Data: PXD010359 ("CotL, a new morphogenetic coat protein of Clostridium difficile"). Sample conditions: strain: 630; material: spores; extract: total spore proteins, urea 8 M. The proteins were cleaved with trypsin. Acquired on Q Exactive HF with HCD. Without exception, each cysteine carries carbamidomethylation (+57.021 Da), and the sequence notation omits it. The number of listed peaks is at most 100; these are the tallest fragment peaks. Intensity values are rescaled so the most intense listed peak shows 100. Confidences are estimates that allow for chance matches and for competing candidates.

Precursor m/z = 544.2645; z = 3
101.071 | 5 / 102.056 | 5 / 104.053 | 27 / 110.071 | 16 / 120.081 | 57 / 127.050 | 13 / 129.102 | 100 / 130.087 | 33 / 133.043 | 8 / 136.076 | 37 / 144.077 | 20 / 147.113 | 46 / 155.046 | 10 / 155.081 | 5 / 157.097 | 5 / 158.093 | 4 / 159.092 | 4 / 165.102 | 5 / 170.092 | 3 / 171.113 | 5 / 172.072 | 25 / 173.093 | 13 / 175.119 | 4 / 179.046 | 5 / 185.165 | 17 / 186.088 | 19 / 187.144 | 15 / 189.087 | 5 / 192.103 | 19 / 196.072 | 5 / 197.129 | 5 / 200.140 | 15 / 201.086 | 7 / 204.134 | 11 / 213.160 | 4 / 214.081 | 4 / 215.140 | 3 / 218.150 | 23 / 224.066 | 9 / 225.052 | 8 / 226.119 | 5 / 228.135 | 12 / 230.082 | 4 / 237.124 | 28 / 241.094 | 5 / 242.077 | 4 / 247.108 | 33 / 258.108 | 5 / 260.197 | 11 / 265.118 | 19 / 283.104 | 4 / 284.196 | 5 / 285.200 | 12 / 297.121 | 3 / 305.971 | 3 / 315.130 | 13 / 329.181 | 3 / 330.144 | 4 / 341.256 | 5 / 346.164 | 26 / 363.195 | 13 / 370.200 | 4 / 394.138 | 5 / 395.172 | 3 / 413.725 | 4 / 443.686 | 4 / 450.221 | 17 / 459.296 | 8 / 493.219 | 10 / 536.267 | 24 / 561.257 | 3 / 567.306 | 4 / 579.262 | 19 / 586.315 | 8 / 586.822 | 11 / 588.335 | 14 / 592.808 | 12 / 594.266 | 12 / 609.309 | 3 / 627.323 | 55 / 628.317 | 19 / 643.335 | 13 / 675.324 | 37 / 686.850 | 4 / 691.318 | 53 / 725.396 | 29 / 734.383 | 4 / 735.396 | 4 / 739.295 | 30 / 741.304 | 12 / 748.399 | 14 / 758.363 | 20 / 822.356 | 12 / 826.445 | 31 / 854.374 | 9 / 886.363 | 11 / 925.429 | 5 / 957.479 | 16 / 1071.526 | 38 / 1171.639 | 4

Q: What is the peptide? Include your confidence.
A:
1. NGSSTINMTHEQIAK: near certain, 99%

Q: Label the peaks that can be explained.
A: 147.113 = y1; 218.150 = y2; 459.296 = y4; 588.335 = y5; 725.396 = y6; 826.445 = y7; 413.725 = y7++; 957.479 = y8; 1071.526 = y9; 536.267 = y9++; 592.808 = y10++; 643.335 = y11++; 686.850 = y12++; 172.072 = b2; 129.102 = y1-H2O; 130.087 = y1-NH3; 200.140 = y2-H2O; 155.046 = b2-NH3; 241.094 = b3-H2O; 242.077 = b3-NH3; 144.077 = a2; 329.181 = internal-TIN; 101.071 = immonium Q; 102.056 = immonium E; 104.053 = immonium M; 110.071 = immonium H

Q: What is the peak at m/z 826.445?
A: The signal at m/z 826.445 corresponds to y7, namely the last 7 residues (THEQIAK), charge 1+.

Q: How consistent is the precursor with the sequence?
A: Computed m/z 544.2666, giving -3.9 ppm error.

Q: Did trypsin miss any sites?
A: None were missed.

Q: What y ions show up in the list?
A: y1, y2, y4, y5, y6, y7, y8, y9, y10, y11 and y12.